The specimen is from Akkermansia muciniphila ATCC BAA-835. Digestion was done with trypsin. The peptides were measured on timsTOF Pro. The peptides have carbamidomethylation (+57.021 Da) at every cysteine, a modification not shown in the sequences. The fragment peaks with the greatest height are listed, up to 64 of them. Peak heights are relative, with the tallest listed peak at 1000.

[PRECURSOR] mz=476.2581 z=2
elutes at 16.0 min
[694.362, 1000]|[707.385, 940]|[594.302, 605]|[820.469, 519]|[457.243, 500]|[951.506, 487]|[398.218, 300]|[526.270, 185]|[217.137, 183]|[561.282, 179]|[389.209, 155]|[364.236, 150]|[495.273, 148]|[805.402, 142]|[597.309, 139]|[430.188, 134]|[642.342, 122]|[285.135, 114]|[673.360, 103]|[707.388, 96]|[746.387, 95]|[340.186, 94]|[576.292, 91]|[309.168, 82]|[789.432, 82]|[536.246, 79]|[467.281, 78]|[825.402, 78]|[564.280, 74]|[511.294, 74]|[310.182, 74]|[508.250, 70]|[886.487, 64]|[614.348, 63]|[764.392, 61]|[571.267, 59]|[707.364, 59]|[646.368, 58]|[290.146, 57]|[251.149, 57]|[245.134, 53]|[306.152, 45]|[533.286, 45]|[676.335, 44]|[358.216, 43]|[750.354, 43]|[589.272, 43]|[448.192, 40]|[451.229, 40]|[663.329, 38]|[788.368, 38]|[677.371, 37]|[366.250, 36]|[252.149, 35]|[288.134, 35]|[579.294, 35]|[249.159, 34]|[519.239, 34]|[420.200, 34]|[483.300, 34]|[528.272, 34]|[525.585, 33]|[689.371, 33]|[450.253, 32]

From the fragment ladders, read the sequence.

Charge 2+ and m/z 476.2581 put the neutral mass of the precursor at 950.502 Da.

Series: y; read from: C-terminus; start: water plus a proton (19.018):
y ion 457.243: +438.225 = a stretch that the mass alone does not identify
y ion 594.302: +137.059 = H
y ion 707.388: +113.086 = L/I
y ion 820.469: +113.081 = L/I
From the last y ion up to MH+: 131.04 = M

In the b series, reading runs from the N-terminus and begins at a proton (1.007):
b2 245.134: +244.127 = a mass that would fit F + P, or L/I + M
b3 358.216: +113.082 = L/I
b4 495.273: +137.057 = H
b5 642.342: +147.069 = F
b6 805.402: +163.060 = Y
Spacing between the final b ion and MH+ minus water: 128.10 = K

The matching peptide is MLLHFYK; 950.505 Da is its calculated mass. Note that the steps do not separate L from I.

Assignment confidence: 99%
Fragment assignments: {"y4": 594.302, "y6": 820.469, "y3": 457.243, "precursor": 951.506, "internal LHF": 398.218, "a2": 217.137, "internal LHFY": 561.282, "internal LLH": 364.236, "b4": 495.273, "b6": 805.402, "b5": 642.342, "y5": 707.388, "y4-H2O": 576.292, "a4": 467.281, "a5": 614.348, "b2": 245.134, "b3": 358.216}